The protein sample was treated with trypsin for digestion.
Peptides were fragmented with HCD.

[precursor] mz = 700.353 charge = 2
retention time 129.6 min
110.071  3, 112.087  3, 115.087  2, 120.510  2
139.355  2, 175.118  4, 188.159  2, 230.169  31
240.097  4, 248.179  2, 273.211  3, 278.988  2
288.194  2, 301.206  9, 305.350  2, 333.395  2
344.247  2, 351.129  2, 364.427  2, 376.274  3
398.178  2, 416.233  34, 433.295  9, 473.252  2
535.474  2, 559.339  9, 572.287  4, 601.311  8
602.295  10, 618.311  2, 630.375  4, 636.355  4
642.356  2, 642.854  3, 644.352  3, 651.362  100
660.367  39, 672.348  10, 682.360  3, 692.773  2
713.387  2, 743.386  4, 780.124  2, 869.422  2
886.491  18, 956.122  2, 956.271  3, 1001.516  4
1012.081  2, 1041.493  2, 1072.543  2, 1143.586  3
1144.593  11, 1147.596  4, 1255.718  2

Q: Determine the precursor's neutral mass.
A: The neutral mass is 1398.691 Da, from (m/z − 1.00728) × 2.

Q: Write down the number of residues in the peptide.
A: Number of residues: 10.

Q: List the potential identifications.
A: (tmt)-ADGQAAGS(ph)GK(tmt)
Confidence: 0.99

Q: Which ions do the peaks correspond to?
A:
prec-98^2+: 651.362
b2: 416.233
intact tag: 230.169
y8-98: 886.491
b5: 672.348
y4-98: 559.339
y2: 433.295
b1: 301.206
b4: 601.311
b6: 743.386
y5-98: 630.375
y9-98: 1001.516
y1: 376.274
a1: 273.211
a5: 644.352
b3: 473.252
b8-98: 869.422

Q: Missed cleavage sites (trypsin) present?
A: None were missed.

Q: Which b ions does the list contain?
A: b1, b2, b3, b4, b5 and b6.

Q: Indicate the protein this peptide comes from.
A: Voltage dependent calcium channel like 1 (CAV2, B9A0U9), residues 831 to 840.

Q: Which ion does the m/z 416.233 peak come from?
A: Ion b2 is the peak at m/z 416.233: the first 2 residues (AD), charge 1+.